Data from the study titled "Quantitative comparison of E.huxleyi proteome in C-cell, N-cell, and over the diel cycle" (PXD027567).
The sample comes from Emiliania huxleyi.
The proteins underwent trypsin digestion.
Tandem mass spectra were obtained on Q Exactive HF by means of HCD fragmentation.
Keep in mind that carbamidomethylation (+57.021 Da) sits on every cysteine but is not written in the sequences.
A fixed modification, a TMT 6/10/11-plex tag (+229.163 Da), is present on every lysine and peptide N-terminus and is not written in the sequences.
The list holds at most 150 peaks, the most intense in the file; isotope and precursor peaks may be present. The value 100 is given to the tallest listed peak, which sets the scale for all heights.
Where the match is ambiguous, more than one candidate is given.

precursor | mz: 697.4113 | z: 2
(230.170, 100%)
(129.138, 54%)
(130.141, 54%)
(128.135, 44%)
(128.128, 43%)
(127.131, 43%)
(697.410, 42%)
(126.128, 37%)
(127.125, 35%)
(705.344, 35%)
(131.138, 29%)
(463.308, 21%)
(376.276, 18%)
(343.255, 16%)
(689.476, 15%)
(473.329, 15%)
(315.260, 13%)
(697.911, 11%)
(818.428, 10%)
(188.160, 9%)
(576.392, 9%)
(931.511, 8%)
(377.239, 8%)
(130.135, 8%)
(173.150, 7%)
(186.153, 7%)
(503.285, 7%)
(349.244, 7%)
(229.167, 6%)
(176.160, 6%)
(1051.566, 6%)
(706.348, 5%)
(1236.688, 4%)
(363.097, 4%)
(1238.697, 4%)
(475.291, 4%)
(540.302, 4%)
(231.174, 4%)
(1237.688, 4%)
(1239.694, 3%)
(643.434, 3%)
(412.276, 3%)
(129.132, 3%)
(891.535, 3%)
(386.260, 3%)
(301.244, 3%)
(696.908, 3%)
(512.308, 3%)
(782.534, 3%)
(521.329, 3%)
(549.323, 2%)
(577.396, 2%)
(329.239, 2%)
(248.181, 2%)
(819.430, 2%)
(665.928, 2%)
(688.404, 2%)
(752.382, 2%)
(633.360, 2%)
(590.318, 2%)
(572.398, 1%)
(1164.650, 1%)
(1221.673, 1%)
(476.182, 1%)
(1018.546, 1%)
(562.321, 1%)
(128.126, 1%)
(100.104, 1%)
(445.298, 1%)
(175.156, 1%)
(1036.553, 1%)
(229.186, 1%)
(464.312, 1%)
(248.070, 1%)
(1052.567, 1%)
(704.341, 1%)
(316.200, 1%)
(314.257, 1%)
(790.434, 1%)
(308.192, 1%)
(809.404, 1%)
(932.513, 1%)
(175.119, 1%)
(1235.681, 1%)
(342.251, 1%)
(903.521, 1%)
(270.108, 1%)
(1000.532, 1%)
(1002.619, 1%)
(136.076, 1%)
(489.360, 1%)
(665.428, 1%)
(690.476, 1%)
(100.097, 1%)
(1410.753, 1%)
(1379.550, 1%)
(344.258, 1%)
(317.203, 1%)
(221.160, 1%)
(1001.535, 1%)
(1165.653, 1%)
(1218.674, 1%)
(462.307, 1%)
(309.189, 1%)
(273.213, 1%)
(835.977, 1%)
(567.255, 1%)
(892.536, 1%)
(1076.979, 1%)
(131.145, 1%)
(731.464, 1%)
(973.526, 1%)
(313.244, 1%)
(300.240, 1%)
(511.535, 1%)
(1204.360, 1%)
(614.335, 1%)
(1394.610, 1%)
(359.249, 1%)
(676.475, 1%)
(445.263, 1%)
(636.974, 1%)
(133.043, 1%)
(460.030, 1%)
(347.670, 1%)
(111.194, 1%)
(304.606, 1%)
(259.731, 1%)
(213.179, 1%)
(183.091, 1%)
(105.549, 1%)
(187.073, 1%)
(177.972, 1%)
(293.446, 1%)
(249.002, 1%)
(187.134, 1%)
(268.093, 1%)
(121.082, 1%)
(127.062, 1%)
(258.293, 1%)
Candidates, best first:
#1 LCSDLLSK	99%
Elemental formula: C55[13C]8H110N12[15N]2O18S
Monoisotopic mass: 1392.8052 Da
Precursor error: +2.0 ppm
Explained intensity: 81%
Cleavages seen: 7 of 7
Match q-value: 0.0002
Neutral mass: 1392.808 Da
Peak assignments:
| m/z | ion |
|---|---|
| 126.128 | reporter ion |
| 127.125 | reporter ion |
| 127.131 | reporter ion |
| 128.126 | reporter ion |
| 128.128 | reporter ion |
| 128.135 | reporter ion |
| 129.132 | reporter ion |
| 129.138 | reporter ion |
| 130.135 | reporter ion |
| 130.141 | reporter ion |
| 131.138 | reporter ion |
| 131.145 | reporter ion |
| 133.043 | imm. C(cam) |
| 230.170 | intact tag |
| 231.174 | intact tag iso1 |
| 248.070 | internal-CS |
| 315.260 | a1+ |
| 343.255 | b1+ |
| 344.258 | b1+ iso1 |
| 359.249 | y1-NH3+ |
| 363.097 | internal-CSD |
| 376.276 | y1+ |
| 445.298 | y2-H2O+ |
| 463.308 | y2+ |
| 464.312 | y2+ iso1 |
| 475.291 | a2+ |
| 476.182 | internal-CSDL |
| 503.285 | b2+ |
| 562.321 | a3+ |
| 576.392 | y3+ |
| 577.396 | y3+ iso1 |
| 590.318 | b3+ |
| 688.404 | parent-H2O++ |
| 689.476 | y4+ |
| 690.476 | y4+ iso1 |
| 697.410 | parent++ |
| 697.911 | parent++ iso1 |
| 705.344 | b4+ |
| 706.348 | b4+ iso1 |
| 790.434 | a5+ |
| 818.428 | b5+ |
| 819.430 | b5+ iso1 |
| 891.535 | y6+ |
| 892.536 | y6+ iso1 |
| 903.521 | a6+ |
| 931.511 | b6+ |
| 932.513 | b6+ iso1 |
| 1000.532 | b7-H2O+ |
| 1001.535 | b7-H2O+ iso1 |
| 1018.546 | b7+ |
| 1051.566 | y7+ |
| 1052.567 | y7+ iso1 |